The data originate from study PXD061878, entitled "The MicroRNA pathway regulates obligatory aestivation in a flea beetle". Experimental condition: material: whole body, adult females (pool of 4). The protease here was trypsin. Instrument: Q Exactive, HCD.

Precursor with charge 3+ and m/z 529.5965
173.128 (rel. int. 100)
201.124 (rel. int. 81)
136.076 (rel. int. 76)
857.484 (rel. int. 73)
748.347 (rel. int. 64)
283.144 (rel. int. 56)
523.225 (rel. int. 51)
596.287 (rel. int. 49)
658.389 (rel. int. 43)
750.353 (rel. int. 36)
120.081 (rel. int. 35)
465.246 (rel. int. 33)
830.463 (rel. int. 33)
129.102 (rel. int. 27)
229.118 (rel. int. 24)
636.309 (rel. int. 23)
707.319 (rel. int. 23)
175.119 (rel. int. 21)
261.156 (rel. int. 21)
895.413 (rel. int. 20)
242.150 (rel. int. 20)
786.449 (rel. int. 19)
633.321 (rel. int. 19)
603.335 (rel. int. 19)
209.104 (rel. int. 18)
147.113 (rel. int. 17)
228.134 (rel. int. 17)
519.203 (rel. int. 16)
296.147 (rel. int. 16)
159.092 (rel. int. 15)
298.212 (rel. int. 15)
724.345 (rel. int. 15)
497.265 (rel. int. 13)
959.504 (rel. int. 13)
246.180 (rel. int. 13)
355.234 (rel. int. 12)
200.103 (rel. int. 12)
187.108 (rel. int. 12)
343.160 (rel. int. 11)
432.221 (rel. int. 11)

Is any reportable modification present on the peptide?
No.

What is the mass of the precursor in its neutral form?
1585.768 Da, obtained as 3 × (m/z − 1.00728).

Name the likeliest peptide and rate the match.
AHEGQLNLQMGFNK
Estimated confidence: very strong

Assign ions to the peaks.
523.225 -> b5, 596.287 -> y5, 750.353 -> b7, 120.081 -> immonium F, 465.246 -> y4, 129.102 -> y1-H2O, 636.309 -> b6, 707.319 -> y6-NH3, 261.156 -> y2, 209.104 -> b2, 147.113 -> y1, 724.345 -> y6, 432.221 -> b8 2+
Probably co-isolated: VENIELDVK, 2+, precursor 529.79. Ions: 229.118 -> b2, 246.180 -> y2, 343.160 -> b3, 603.335 -> y5, 830.463 -> y7, 959.504 -> y8